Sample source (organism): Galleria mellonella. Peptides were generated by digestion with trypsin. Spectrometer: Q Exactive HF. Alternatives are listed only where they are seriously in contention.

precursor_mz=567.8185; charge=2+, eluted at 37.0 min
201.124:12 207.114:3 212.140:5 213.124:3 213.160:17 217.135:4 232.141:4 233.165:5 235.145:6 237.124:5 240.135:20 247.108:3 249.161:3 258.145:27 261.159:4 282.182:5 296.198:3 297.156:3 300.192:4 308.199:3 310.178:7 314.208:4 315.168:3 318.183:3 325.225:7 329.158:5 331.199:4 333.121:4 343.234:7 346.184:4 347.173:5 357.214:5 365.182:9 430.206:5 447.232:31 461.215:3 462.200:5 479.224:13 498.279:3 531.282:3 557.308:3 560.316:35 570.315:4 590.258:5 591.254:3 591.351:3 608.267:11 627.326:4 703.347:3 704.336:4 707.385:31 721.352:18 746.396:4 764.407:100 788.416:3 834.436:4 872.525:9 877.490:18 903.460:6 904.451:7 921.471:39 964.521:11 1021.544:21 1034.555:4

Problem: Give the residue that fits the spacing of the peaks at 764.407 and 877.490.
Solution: The gap is 113.083, which matches leucine or isoleucine (L/I), residue mass 113.084.

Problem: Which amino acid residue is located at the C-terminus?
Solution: The residue is arginine (R).

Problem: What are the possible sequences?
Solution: LGSLGFITNGR
Reliability: confident

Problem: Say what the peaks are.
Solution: 201.124 is int. SL, 232.141 is y2, 233.165 is int. FI-CO, 240.135 is b3-H2O, 258.145 is b3, 261.159 is int. FI, 315.168 is int. GSLG, 318.183 is int. LGF, 329.158 is y3-NH3, 346.184 is y3, 430.206 is y4-NH3, 447.232 is y4, 557.308 is b6-H2O, 560.316 is y5, 707.385 is y6, 746.396 is y7-H2O, 764.407 is y7, 877.490 is y8, 964.521 is y9, 1021.544 is y10

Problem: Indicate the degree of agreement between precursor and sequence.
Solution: Taking 567.8169 as the calculated m/z, the error equals +2.8 ppm.

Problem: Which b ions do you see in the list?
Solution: b3.

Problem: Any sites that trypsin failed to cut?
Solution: No.

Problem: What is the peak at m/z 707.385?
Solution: m/z 707.385: y6, the last 6 residues (FITNGR), charge 1+.